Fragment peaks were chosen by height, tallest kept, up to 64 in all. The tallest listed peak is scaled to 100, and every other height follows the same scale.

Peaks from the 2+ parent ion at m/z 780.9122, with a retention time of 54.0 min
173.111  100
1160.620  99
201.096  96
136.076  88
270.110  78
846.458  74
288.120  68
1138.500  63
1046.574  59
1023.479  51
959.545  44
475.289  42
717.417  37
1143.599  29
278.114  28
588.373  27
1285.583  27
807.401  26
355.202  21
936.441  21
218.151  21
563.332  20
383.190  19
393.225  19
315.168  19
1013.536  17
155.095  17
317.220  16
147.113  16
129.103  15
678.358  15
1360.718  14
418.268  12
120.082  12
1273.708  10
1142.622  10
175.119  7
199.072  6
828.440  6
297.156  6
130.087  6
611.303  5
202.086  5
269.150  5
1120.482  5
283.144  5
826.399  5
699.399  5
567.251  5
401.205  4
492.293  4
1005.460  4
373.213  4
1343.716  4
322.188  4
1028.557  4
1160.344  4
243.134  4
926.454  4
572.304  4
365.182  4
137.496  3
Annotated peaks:
* 147.11 = y1
* 218.15 = y2
* 317.22 = y3
* 418.27 = y4
* 475.29 = y5
* 588.37 = y6
* 717.42 = y7
* 846.46 = y8
* 959.55 = y9
* 1046.57 = y10
* 1160.62 = y11
* 1273.71 = y12
* 288.12 = b3
* 401.21 = b4
* 129.10 = y1-H2O
* 130.09 = y1-NH3
* 699.40 = y7-H2O
* 1028.56 = y10-H2O
* 1142.62 = y11-H2O
* 1143.60 = y11-NH3
* 572.30 = y11-NH3^2
* 1343.72 = y13-NH3
* 270.11 = b3-H2O
* 383.19 = b4-H2O
* 826.40 = b8-H2O
* 243.13 = int. LE
* 297.16 = int. SIN-H2O
* 315.17 = int. SIN
Candidate: AESINSLEELGTVAK, 0.99
Modified residues: none
Elemental formula: C66H113N17O26
Precursor mass error: +3.6 ppm
Bonds covered: 12 of 14
Source protein: Small ribosomal subunit protein uS9 (rpsI, Q57DW2)
Organism: Brucella abortus
Another precursor seems to contribute: GGYFDSEEDAVAFR/2 at m/z 781.84, with y1 175.12, b3 278.11, y2 322.19, y3 393.23, y4 492.29, y5 563.33, y6 678.36, y7 807.40, y8 936.44, y9 1023.48, y10 1138.50

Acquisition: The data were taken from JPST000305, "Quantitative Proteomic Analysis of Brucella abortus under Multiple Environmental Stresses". The sample is from Brucella abortus. Experimental condition: strain: 104-M; material: cells. Proteolysis was carried out with trypsin. The spectra were recorded on Q Exactive.